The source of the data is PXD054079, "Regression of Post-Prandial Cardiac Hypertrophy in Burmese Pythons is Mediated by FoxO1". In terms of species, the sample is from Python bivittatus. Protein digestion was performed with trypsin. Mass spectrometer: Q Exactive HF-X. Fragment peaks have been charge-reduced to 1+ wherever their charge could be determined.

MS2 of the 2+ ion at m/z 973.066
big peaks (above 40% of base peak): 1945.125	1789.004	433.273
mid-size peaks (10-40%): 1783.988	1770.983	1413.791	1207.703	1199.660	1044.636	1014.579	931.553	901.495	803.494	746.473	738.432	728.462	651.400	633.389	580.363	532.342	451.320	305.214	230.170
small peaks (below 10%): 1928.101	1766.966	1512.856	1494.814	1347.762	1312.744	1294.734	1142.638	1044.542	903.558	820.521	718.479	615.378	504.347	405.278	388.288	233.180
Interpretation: (tmtpro)-QVTIGQLYSAEK(tmtpro) - confident, 99%
Modified residues: a TMTpro tag on the N-terminus and a TMTpro tag on K12
Monoisotopic mass: 1944.1177 Da
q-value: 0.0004
Protein: LYR motif-containing protein 4 isoform X3 (LYRM4, A0A9F2R7M8)
Location: 69-80
Protein's organism: Python bivittatus
Neutral mass: 1944.117 Da
Order taken from the database: none
Fragment ions:
* 305.214 = intact tag
* 405.278 = a1
* 433.273 = b1
* 451.320 = y1
* 504.347 = a2
* 532.342 = b2
* 580.363 = y2
* 615.378 = b3-H2O
* 633.389 = b3
* 651.400 = y3
* 718.479 = a4
* 728.462 = b4-H2O
* 738.432 = y4
* 746.473 = b4
* 803.494 = b5
* 901.495 = y5
* 903.558 = a6
* 931.553 = b6
* 1014.579 = y6
* 1044.636 = b7
* 1142.638 = y7
* 1199.660 = y8
* 1207.703 = b8
* 1294.734 = b9
* 1312.744 = y9
* 1347.762 = b10-H2O
* 1413.791 = y10
* 1494.814 = b11
* 1512.856 = y11
* 1945.125 = parent